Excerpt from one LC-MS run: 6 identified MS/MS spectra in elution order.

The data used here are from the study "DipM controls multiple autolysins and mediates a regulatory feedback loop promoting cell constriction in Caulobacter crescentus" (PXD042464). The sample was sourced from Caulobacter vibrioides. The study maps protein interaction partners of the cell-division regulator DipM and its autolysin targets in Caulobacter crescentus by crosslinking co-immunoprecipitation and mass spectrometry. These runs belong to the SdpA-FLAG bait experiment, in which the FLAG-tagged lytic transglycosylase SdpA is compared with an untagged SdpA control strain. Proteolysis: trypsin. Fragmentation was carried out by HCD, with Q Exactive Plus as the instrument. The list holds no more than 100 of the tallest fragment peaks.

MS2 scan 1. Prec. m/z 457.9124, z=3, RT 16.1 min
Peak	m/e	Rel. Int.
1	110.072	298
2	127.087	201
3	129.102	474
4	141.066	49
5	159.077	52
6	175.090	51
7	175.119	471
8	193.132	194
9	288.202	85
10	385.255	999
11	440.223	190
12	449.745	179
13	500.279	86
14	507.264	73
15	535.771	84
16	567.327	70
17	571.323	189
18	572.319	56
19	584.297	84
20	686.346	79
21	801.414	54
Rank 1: KALNGTTDADPIR
Estimated confidence: secure, 99%
Calculated monoisotopic mass: 1370.7154 Da; Error: -0.0 ppm; Bonds covered: 6 of 12; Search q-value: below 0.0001; Organism: Caulobacter vibrioides; Neutral mass: 1370.715 Da
Peaks accounted for:
175.12: y_1
288.20: y_2
385.26: y_3
193.13: y_3²⁺
500.28: y_4
571.32: y_5
686.35: y_6
801.41: b_8
567.33: b_6-H2O
141.07: internal-GT-H2O
159.08: internal-GT

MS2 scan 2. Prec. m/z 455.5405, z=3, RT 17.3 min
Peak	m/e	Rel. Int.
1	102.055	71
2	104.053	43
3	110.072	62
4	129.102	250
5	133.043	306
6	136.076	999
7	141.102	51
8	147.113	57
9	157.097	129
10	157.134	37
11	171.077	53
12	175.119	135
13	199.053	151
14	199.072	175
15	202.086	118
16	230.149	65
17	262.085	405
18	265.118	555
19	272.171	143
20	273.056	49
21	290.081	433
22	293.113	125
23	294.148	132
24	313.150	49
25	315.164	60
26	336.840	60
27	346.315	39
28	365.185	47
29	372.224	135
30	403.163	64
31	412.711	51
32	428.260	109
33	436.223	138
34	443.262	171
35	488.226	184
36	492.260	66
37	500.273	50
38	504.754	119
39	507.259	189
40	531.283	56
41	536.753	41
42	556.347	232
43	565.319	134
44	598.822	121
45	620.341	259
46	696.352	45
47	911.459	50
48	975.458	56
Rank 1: YEPSGAMHGIM[Oxidation]R
Estimated confidence: probable, 90%
Calculated monoisotopic mass: 1363.6013 Da; Error: -1.2 ppm; Bonds covered: 5 of 11; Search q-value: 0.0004; Organism: Caulobacter vibrioides; Neutral mass: 1363.600 Da
Peaks accounted for:
175.12: y_1
492.26: y_4
315.16: y_5²⁺
975.46: y_9
488.23: y_9²⁺
536.75: y_10²⁺
293.11: b_2
428.26: y_4-CH4SO
565.32: y_5-CH4SO
504.75: y_10-CH4SO²⁺
265.12: a_2
313.15: internal-PSGA
102.06: imm E
104.05: imm M
110.07: imm H
136.08: imm Y

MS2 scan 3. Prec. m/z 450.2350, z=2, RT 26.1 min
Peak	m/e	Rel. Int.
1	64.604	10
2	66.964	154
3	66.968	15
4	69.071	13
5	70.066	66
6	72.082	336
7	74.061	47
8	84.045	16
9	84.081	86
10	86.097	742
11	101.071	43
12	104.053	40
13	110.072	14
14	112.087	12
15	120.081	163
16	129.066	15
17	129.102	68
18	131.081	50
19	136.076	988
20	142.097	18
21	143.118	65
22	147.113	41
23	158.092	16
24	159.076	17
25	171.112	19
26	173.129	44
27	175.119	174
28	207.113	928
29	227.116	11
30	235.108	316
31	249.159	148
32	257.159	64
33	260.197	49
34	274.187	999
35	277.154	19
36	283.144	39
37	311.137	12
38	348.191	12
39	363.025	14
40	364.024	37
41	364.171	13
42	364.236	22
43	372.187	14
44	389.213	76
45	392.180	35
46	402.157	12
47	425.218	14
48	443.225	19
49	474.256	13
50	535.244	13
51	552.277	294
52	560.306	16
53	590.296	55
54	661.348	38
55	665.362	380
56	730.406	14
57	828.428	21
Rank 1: AYIYDVR
Estimated confidence: secure, 99%
Calculated monoisotopic mass: 898.4549 Da; Error: +0.6 ppm; Bonds covered: 6 of 6; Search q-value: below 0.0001; Organism: Caulobacter vibrioides; Neutral mass: 898.455 Da
Peaks accounted for:
175.12: y_1
274.19: y_2
389.21: y_3
552.28: y_4
665.36: y_5
828.43: y_6
235.11: b_2
348.19: b_3
158.09: y_1-NH3
257.16: y_2-NH3
372.19: y_3-NH3
207.11: a_2
249.16: internal-YI-CO
277.15: internal-YI
392.18: internal-IYD
72.08: imm V
86.10: imm L/I
112.09: imm R-NH3
136.08: imm Y

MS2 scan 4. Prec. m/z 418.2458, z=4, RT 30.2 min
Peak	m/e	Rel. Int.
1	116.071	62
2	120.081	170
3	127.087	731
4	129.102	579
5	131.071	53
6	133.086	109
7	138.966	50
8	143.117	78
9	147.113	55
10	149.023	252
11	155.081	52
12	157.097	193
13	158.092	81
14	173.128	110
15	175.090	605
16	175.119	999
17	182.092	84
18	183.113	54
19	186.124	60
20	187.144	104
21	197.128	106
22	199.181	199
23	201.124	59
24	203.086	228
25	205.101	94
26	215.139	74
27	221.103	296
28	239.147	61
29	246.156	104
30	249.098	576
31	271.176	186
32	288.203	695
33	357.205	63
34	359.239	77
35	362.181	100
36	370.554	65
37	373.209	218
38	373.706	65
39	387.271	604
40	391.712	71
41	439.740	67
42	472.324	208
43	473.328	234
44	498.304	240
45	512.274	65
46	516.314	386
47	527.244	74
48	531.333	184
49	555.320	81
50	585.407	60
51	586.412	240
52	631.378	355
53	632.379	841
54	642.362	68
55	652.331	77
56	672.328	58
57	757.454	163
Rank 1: QATKDAGKIAGLEVLR
Estimated confidence: probable, 90%
Calculated monoisotopic mass: 1668.9523 Da; Error: +1.1 ppm; Bonds covered: 6 of 15; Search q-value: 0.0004; Organism: Caulobacter vibrioides; Neutral mass: 1668.954 Da
Peaks accounted for:
175.12: y_1
288.20: y_2
387.27: y_3
516.31: y_4
757.45: y_7
672.33: b_7
158.09: y_1-NH3
271.18: y_2-NH3
498.30: y_4-H2O
182.09: b_2-H2O
527.24: b_5-NH3
391.71: b_8-H2O²⁺

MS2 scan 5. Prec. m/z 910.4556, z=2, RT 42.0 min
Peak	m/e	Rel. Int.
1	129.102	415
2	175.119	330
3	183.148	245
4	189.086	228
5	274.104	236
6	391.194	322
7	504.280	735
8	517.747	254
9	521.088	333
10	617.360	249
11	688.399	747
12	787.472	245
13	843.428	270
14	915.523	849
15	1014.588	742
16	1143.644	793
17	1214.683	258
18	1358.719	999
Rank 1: STGDTGSAEVQVAILSER
Estimated confidence: secure, 99%
Calculated monoisotopic mass: 1818.8959 Da; Error: +0.4 ppm; Bonds covered: 12 of 17; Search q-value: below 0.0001; Organism: Caulobacter vibrioides; Neutral mass: 1818.897 Da
Peaks accounted for:
175.12: y_1
391.19: y_3
504.28: y_4
617.36: y_5
688.40: y_6
787.47: y_7
915.52: y_8
1014.59: y_9
1143.64: y_10
1214.68: y_11
1358.72: y_13
189.09: b_2
274.10: internal-TGD

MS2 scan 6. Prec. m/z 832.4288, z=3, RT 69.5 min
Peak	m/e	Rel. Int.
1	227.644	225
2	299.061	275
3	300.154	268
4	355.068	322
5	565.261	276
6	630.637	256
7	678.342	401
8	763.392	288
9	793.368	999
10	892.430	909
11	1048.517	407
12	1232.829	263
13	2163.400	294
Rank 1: IADYPFTTLTPNLGVVDLSSSER
Estimated confidence: probable, 90%
Calculated monoisotopic mass: 2494.2591 Da; Error: +2.2 ppm; Bonds covered: 6 of 22; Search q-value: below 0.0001; Organism: Caulobacter vibrioides; Neutral mass: 2494.265 Da
Peaks accounted for:
565.26: y_5
678.34: y_6
793.37: y_7
892.43: y_8
1048.52: y_10
300.15: b_3